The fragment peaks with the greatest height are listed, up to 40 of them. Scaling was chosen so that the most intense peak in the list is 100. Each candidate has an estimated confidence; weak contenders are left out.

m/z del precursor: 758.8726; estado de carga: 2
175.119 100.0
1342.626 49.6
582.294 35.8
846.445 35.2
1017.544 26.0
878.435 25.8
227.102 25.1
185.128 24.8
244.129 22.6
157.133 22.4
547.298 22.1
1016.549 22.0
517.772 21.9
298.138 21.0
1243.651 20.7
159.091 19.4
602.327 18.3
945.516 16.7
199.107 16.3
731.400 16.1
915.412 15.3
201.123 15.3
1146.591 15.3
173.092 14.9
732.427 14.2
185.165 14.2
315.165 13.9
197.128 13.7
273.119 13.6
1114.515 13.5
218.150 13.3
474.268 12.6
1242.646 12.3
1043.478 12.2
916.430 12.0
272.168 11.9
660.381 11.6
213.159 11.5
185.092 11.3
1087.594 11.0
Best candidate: [Gln->pyro-Glu]-QLEERFEQAIDR, probability 0.99
Theoretical neutral mass: 1515.7318 Da | Backbone bonds with an ion: 7 of 11 | Order taken from the database: Q1-E3, F6-E7, I10-D11
Fragment assignments: y1 175.119, a2 197.128, y2-17 273.119, y4 474.268, y8(2+) 517.772, y9(2+) 582.294, y5 602.327, y7 878.435, b7 915.412, b8 1043.478, b9 1114.515, b11 1342.626
Probably co-isolated: ALSPEAVDAIGAFPR, charge 2, m/z 757.40; its peaks: b2 185.128, y5 547.298, y6 660.381, y8 846.445, y9 945.516, y10 1016.549, y12 1242.646

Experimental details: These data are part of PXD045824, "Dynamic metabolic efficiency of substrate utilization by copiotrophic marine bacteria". Species in the dataset: Alteromonas macleodii and Ruegeria pomeroyi DSS-3. Conditions of this sample: strain: DSS-3; material: cells; medium: glucose + acetate. Peptides were produced with trypsin as the protease. The mass spectrometer was Orbitrap Fusion.